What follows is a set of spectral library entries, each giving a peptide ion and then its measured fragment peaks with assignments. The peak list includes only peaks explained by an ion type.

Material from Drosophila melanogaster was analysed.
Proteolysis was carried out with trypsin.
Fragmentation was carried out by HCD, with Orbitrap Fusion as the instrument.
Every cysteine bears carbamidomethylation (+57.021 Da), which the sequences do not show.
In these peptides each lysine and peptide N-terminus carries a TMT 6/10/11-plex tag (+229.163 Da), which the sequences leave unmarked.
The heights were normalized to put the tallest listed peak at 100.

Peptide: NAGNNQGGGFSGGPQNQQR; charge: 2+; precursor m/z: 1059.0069
158.092 / 12 = y1-17
175.119 / 58 = y1
226.118 / 12 = int(PQ)
230.170 / 100 = whole tag
243.108 / 11 = int(NQ)
286.151 / 12 = y2-17
303.177 / 14 = y2
316.218 / 30 = a1
344.213 / 90 = b1
387.255 / 36 = a2
415.250 / 46 = b2
431.235 / 16 = y3
472.271 / 25 = b3
528.250 / 15 = y4-17
545.278 / 12 = y4
558.319 / 11 = a4
586.314 / 41 = b4
672.361 / 11 = a5
700.356 / 42 = b5
753.363 / 10 = y6-17
770.391 / 18 = y6
800.421 / 14 = a6
811.386 / 9 = b6-17
827.410 / 18 = y7
828.415 / 38 = b6
884.431 / 23 = y8
885.436 / 31 = b7
942.459 / 12 = b8
971.465 / 21 = y9
999.481 / 15 = b9
1050.500 / 15 = prec-17^2
1146.548 / 14 = b10
1147.548 / 17 = b10 isotope
1175.552 / 11 = y11
1176.558 / 12 = y11 isotope
1232.572 / 12 = y12
1233.579 / 27 = b11
1273.582 / 10 = b12-17
1289.596 / 34 = y13
1290.599 / 62 = b12
1347.627 / 10 = b13
1400.630 / 10 = y14-17
1401.631 / 12 = y14-17 isotope
1417.654 / 12 = y14
Assignment confidence: confident, 99%

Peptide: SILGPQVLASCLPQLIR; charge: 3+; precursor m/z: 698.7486
175.119 / 28 = y1
185.164 / 7 = int(VL-28)
198.124 / 6 = int(PQ-28)
213.160 / 7 = int(VL)
226.118 / 40 = int(PQ)
230.170 / 25 = whole tag
283.141 / 12 = int(GPQ)
430.287 / 21 = b2
543.370 / 50 = b3
600.392 / 100 = b4
626.398 / 38 = y5
739.480 / 9 = y6
797.509 / 18 = a6
825.503 / 88 = b6
896.573 / 10 = a7
899.515 / 16 = y7
907.544 / 6 = b7-17
924.572 / 25 = b7
986.543 / 39 = y8
1057.580 / 55 = y9
1170.666 / 20 = y10
Assignment confidence: confident, 99%